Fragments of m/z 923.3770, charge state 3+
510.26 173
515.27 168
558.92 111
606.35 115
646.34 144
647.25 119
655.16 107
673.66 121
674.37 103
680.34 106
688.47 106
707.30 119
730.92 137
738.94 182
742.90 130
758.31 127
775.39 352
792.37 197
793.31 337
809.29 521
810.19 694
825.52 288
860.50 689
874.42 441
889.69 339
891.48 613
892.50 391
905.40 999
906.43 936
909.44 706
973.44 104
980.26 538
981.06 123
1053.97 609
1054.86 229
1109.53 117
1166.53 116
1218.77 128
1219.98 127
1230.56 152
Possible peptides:
  SSSASNEFVPNTSDN[+0.9840]NNNSNNHNM[+15.9949]R - 25%
  SSSASNEFVPNTSDNNNNSNNHN[+0.9840]M[+15.9949]R - 15%
  SSSASNEFVPNTSDNNNNSNN[+0.9840]HNM[+15.9949]R - 15%
  SSSASNEFVPNTSDNNNNSN[+0.9840]NHNM[+15.9949]R - 10%
  another sequence or form - 35%
Too few site-determining ions to place the modification firmly.
Measured neutral mass: 2767.109 Da
Matched peaks for the first candidate:
510.26 173 none
515.27 168 none
558.92 111 y9^2
606.35 115 none
646.34 144 none
647.25 119 none
655.16 107 b13^2
673.66 121 none
674.37 103 none
680.34 106 none
688.47 106 none
707.30 119 none
730.92 137 y12^2
738.94 182 none
742.90 130 none
758.31 127 none
775.39 352 none
792.37 197 b8-H2O
793.31 337 b8-NH3
809.29 521 none
810.19 694 b8
825.52 288 none
860.50 689 none
874.42 441 none
889.69 339 none
891.48 613 b9-H2O
892.50 391 b9-H2O iso1
905.40 999 none
906.43 936 none
909.44 706 b9
973.44 104 none
980.26 538 y17^2
981.06 123 none
1053.97 609 none
1054.86 229 none
1109.53 117 none
1166.53 116 none
1218.77 128 y21^2
1219.98 127 none
1230.56 152 y10

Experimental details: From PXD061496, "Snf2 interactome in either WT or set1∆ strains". The sample originates from Saccharomyces cerevisiae. The sample: material: Snf2-GFP affinity purification; extract: GFP nanobody pull-down, in-gel trypsin digest. The proteins were cleaved with trypsin. Data were collected on Orbitrap Fusion. MS2 resolution: low (0.5 m/z tolerance).